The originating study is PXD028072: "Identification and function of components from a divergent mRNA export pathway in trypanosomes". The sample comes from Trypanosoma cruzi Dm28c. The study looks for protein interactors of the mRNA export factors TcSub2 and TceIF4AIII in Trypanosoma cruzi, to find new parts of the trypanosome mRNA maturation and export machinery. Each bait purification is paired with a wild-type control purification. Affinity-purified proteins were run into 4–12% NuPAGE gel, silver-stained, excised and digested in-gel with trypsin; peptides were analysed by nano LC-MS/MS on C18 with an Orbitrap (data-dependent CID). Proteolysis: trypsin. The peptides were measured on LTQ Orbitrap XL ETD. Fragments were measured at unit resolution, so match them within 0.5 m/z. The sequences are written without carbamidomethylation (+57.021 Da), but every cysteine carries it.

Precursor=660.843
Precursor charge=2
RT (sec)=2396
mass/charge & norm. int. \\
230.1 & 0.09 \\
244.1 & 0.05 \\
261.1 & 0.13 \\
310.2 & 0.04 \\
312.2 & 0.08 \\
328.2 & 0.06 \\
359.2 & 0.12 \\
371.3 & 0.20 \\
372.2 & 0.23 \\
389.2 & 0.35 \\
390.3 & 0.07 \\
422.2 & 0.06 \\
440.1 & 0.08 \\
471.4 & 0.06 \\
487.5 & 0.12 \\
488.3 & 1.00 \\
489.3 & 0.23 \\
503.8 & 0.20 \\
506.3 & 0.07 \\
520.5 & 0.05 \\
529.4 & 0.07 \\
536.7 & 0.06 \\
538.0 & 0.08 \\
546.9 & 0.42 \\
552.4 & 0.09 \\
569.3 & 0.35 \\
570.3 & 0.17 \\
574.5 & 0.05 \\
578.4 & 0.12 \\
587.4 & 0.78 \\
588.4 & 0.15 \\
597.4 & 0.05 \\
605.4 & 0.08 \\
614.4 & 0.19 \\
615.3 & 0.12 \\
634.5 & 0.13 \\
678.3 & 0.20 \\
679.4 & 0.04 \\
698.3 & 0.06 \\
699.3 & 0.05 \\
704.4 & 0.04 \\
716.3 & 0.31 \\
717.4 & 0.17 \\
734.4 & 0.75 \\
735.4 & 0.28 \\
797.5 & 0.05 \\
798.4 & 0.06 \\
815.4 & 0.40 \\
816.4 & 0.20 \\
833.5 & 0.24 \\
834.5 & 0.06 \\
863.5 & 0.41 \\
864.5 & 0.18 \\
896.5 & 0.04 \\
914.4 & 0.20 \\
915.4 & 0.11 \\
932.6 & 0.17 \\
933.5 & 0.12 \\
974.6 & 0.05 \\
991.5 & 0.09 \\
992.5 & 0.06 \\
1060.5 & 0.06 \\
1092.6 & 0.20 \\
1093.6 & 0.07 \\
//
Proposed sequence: EVTQEFVVQNK 99%
Chemical formula: C58H93N15O20
Theoretical neutral mass: 1319.6721 Da
Cleavages seen: 8 of 10
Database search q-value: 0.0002
Observed mass: 1319.671 Da
Labelled peaks:
y2 261.1
y3 389.2
y4 488.3
y5 587.4
y6 734.4
y7 863.5
y8 991.5
y9 1092.6
y9²⁺ 546.9
b7 833.5
b8 932.6
b9 1060.5
y2-NH3 244.1
y3-H2O 371.3
y3-NH3 372.2
y4-NH3 471.4
y8-NH3 974.6
y8-H2O²⁺ 487.5
y9-H2O²⁺ 538.0
b3-H2O 312.2
b5-H2O 569.3
b6-H2O 716.3
b7-H2O 815.4
b8-H2O 914.4
y3 iso1 390.3
y4 iso1 489.3
y5 iso1 588.4
y6 iso1 735.4
b7 iso1 834.5
y7 iso1 864.5
b8-H2O iso1 915.4
b8 iso1 933.5
y8 iso1 992.5
y9 iso1 1093.6